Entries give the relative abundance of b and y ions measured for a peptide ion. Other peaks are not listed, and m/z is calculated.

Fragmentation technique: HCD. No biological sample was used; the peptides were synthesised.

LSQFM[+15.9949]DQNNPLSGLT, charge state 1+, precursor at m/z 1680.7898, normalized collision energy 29
[329.182,3] <b3>
[476.250,8] <b4>
[587.340,60] <y6>
[623.286,17] <b5>
[701.383,13] <y7>
[738.313,20] <b6>
[815.426,4] <y8>
[866.371,27] <b7>
[943.484,7] <y9>
[980.414,30] <b8>
[1058.511,7] <y10>
[1094.457,100] <b9>
[1191.510,13] <b10>
[1205.547,7] <y11>
[1304.594,22] <b11>
[1352.615,4] <y12>
[1391.626,16] <b12>
[1448.647,9] <b13>
[1480.674,6] <y13>
[1561.732,18] <b14>

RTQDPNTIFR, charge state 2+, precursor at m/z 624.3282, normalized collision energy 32
[175.119,14] <y1>
[407.196,3] <b7^2>
[501.242,83] <b4>
[712.337,3] <b6>
[747.415,100] <y6>
[813.385,7] <b7>
[926.469,7] <b8>
[1073.537,7] <b9>
[1091.548,7] <y9>

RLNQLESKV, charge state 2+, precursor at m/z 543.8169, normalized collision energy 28
[118.086,3] <y1>
[246.181,15] <y2>
[270.192,1] <b2>
[313.193,3] <b5^2>
[333.213,27] <y3>
[377.714,2] <b6^2>
[384.235,3] <b3>
[421.230,2] <b7^2>
[462.256,5] <y4>
[485.277,8] <b8^2>
[512.294,14] <b4>
[575.340,2] <y5>
[625.378,26] <b5>
[754.421,100] <b6>
[841.453,68] <b7>
[969.548,8] <b8>

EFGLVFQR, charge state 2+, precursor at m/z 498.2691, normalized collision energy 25
[175.119,8] <y1>
[275.161,4] <y4^2>
[277.118,10] <b2>
[303.178,14] <y2>
[331.703,2] <y5^2>
[334.140,8] <b3>
[360.214,3] <y6^2>
[433.748,4] <y7^2>
[447.224,5] <b4>
[450.246,100] <y3>
[546.292,2] <b5>
[549.314,97] <y4>
[662.398,7] <y5>
[719.420,49] <y6>
[866.488,1] <y7>

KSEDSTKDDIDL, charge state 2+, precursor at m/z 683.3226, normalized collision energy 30
[132.102,24] <y1>
[216.134,18] <b2>
[247.129,42] <y2>
[345.177,15] <b3>
[360.213,9] <y3>
[446.206,15] <b8^2>
[460.204,27] <b4>
[503.720,76] <b9^2>
[560.262,36] <b10^2>
[617.775,100] <b11^2>
[648.284,15] <b6>
[718.362,12] <y6>
[776.378,21] <b7>
[891.405,15] <b8>
[906.441,18] <y8>
[1006.432,33] <b9>
[1021.468,12] <y9>
[1119.516,21] <b10>
[1150.511,15] <y10>
[1237.543,33] <y11>

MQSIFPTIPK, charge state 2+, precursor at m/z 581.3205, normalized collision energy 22
[147.113,2] <y1>
[244.166,28] <y2>
[260.106,62] <b2>
[347.138,13] <b3>
[460.222,6] <b4>
[515.800,9] <y9^2>
[555.350,17] <y5>
[607.291,3] <b5>
[702.419,31] <y6>
[815.503,15] <y7>
[902.535,100] <y8>
[918.475,7] <b8>
[1030.593,4] <y9>

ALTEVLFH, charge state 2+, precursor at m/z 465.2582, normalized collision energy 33
[156.077,100] <y1>
[185.128,37] <b2>
[286.176,5] <b3>
[303.145,81] <y2>
[416.229,30] <y3>
[515.298,38] <y4>
[644.340,19] <y5>
[745.388,44] <y6>

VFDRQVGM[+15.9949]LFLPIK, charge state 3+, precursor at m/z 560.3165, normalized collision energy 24
[147.113,6] <y1>
[247.144,14] <b2>
[323.669,6] <b5^2>
[357.250,25] <y3>
[365.747,3] <y6^2>
[373.203,4] <b6^2>
[401.714,4] <b7^2>
[439.264,6] <y7^2>
[467.775,4] <y8^2>
[470.334,13] <y4>
[475.232,15] <b8^2>
[518.272,4] <b4>
[531.774,9] <b9^2>
[605.308,6] <b10^2>
[617.402,28] <y5>
[646.331,9] <b5>
[659.389,9] <y11^2>
[661.850,1] <b11^2>
[716.903,100] <y12^2>
[730.486,24] <y6>
[745.399,11] <b6>
[790.437,78] <y13^2>
[802.421,9] <b7>
[877.522,8] <y7>
[934.543,15] <y8>
[949.456,9] <b8>
[1062.540,4] <b9>